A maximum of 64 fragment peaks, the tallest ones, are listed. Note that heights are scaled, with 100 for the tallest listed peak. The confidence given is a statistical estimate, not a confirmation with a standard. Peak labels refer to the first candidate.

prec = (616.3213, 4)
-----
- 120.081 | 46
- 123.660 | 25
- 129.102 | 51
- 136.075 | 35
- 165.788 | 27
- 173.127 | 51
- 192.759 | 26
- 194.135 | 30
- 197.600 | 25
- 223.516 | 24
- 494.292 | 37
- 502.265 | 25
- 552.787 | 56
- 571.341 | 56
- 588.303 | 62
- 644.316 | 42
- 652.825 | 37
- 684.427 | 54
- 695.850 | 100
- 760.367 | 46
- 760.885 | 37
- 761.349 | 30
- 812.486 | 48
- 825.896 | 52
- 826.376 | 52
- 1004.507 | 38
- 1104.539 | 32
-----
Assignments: y9²⁺ (502.27), y10²⁺ (552.79), b5 (571.34), y11²⁺ (588.30), b6 (684.43), y13²⁺ (695.85), y14²⁺ (760.37), b7 (812.49), y15²⁺ (825.90)
Top candidate: KLESLLQMESQATSEADKAQVR
How sure: probable
Modifications: none | Elemental formula: C102H176N30O38S | Error: +3.2 ppm | Cleavages seen: 8 of 21 | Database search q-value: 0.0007 | Source protein: Importin N-terminal domain-containing protein (imb-1, Q9BIB8) | Residues: 565-586 | Protein's organism: Caenorhabditis elegans | Stretches of unproven order: K1-L5, S10-Q11, S14-R22

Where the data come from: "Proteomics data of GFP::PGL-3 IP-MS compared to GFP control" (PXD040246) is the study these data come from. The material is from Caenorhabditis elegans. Sample conditions: material: embryos; treatment: heat stress (26 °C); extract: GFP-Trap immunoprecipitation. The digestion used trypsin. MS/MS on Orbitrap Exploris 480, fragmentation by HCD.